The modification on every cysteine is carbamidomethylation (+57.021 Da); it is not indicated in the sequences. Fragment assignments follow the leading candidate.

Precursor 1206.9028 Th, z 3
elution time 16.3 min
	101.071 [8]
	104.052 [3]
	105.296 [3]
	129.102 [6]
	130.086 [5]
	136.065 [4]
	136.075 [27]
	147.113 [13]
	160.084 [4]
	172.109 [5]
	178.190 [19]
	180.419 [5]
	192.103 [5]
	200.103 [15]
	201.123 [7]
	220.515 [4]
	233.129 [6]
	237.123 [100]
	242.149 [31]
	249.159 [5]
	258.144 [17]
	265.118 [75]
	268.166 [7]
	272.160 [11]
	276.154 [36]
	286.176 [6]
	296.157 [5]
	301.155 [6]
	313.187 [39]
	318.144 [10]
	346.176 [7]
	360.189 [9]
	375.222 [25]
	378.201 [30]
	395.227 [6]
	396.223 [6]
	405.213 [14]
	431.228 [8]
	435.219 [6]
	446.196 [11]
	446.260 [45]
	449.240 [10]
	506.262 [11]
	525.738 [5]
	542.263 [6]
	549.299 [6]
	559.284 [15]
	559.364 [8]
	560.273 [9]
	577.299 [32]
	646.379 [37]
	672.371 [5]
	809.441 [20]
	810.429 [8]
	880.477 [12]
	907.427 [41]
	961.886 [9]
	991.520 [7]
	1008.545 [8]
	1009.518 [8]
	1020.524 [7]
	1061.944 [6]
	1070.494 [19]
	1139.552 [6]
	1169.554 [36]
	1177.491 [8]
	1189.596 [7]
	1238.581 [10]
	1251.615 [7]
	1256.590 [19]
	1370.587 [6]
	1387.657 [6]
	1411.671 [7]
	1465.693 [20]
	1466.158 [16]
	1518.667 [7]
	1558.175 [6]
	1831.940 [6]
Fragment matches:
ion	m/z
y1+ +K	147.113
y2+ +E	276.154
y3+ +V	375.222
y4+ +A	446.260
y6+ +SL	646.379
y7+ +Y	809.441
y8+ +A	880.477
y9+ +Q	1008.545
y11+ +NE	1251.615
y12+ +C	1411.671
b2+ +TY	265.118
b3+ +L	378.201
b4+ +Q	506.262
b5+ +A	577.299
y1-H2O+	129.102
y1-NH3+	130.086
y2-H2O+	258.144
y7-H2O++	396.223
y9-NH3+	991.520
b3-H2O+	360.189
b5-H2O+	559.284
b5-NH3+	560.273
b6-H2O+	672.371
a2+	237.123
internal QA-CO	172.109
internal QA	200.103
internal SL	201.123
internal LQ	242.149
internal SLA	272.160
internal LQA	313.187
internal YLQ	405.213
imm Q	101.071
imm M	104.052
imm Y	136.075
Putative peptide: TYLQALPYFDRLDYVSMMCNEQAYSLAVEK, probability 0.90
PTMs: only the fixed ones
Theoretical neutral mass: 3617.6881 Da
Backbone bonds with an ion: 14 of 29
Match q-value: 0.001
Neutral mass: 3617.687 Da

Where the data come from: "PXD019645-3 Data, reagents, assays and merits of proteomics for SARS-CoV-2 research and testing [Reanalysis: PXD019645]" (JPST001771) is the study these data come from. Experimental condition: material: cells. The enzyme used for digestion was trypsin. Instrument of acquisition: Orbitrap Fusion Lumos.